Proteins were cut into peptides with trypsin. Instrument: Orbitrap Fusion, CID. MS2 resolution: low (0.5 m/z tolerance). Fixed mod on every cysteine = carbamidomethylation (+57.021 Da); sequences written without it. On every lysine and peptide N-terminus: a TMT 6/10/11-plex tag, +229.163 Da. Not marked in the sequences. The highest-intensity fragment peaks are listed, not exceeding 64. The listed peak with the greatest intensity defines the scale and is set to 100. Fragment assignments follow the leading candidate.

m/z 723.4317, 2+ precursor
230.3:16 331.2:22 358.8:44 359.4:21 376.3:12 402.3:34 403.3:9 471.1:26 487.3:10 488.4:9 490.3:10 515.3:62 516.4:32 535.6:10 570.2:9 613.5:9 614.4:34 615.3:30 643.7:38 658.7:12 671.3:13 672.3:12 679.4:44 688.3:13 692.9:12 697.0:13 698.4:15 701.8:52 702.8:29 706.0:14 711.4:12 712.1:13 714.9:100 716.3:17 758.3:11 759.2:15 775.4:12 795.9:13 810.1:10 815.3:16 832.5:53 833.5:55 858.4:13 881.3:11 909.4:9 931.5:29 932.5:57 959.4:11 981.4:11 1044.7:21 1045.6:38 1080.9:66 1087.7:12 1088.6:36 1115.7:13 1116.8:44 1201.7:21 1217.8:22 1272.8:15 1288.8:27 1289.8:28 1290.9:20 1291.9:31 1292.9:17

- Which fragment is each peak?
  y6 at 688.3; y7 at 775.4; y8 at 832.5; y9 at 931.5; y10 at 1044.7; y11 at 1115.7; b1 at 331.2; b2 at 402.3; b3 at 515.3; b4 at 614.4; b9 at 1087.7; a3 at 487.3; b5 or y6-NH3 at 671.3; prec-H2O 2+ at 714.9; b2 isotope at 403.3

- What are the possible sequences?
  TALVGSVTELAR
Assignment confidence: very strong

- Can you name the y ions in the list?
  y6, y7, y8, y9, y10 and y11.